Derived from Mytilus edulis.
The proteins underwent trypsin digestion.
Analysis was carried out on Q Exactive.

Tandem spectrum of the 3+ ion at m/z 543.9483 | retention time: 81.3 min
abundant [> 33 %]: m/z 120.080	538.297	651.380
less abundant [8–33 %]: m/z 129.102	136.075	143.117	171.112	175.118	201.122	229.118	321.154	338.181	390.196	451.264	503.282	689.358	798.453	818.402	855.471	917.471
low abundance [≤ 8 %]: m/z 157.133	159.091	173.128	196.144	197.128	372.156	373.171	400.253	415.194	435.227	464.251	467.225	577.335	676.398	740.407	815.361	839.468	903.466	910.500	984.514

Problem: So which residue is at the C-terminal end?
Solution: That is arginine (R).

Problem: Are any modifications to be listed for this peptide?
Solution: Yes; oxidation on M3.

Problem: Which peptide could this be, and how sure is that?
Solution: QLM(+15.99)KEEGFLSLYR 0.99

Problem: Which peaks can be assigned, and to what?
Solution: 120.08 = F immonium | 136.08 = Y immonium | 173.13 = LS-28 internal | 175.12 = y1 | 201.12 = LS internal | 321.15 = y2-17 | 338.18 = y2 | 372.16 = b3-17 | 451.26 = y3 | 538.30 = y4 | 651.38 = y5 | 798.45 = y6 | 815.36 = b7-17 | 855.47 = y7 | 984.51 = y8

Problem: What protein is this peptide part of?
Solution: SLC25A20_29 (MEDL_25541, A0A8S3RPJ2), residues 252 to 264.

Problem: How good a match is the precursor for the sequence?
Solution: Theoretical m/z 543.9484; mass error -0.1 ppm.